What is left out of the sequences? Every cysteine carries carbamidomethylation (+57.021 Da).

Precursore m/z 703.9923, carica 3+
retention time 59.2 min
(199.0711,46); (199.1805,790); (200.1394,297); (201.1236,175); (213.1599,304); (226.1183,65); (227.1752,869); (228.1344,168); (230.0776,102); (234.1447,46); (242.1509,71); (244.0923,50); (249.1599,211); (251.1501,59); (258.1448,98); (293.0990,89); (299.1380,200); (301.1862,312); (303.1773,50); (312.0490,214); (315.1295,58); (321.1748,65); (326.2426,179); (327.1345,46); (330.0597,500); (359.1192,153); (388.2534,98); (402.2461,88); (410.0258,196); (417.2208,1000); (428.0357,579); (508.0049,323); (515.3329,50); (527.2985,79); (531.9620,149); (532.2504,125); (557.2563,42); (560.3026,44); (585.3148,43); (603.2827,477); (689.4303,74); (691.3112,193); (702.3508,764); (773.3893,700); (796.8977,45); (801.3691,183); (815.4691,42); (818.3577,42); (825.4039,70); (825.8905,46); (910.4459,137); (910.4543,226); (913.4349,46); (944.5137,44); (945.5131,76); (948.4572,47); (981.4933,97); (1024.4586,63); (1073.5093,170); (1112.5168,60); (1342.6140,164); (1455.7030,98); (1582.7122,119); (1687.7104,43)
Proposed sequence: DNEVLGTMIGNFQGEGM[+15.9949]PGK (40%); else DNEVIGTMIGNFQGEGM[+15.9949]PGK (15%)
Measured neutral mass: 2108.955 Da
Peak annotations (top candidate):
301.1862,y3
691.3112,y7
230.0776,b2
359.1192,b3
801.3691,y8-H2O
Apparently also in the isolation window: ILVLYYSM[+15.9949]YGHIETMAHAVADGANR, 4+, precursor 703.60. Ions: b2 227.1752, b3 326.2426, y4 417.2208, y5 532.2504, y6 603.2827, y7 702.3508, y8 773.3893, y9 910.4459, y13 1342.6140, y14 1455.7030

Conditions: Protease used: trypsin.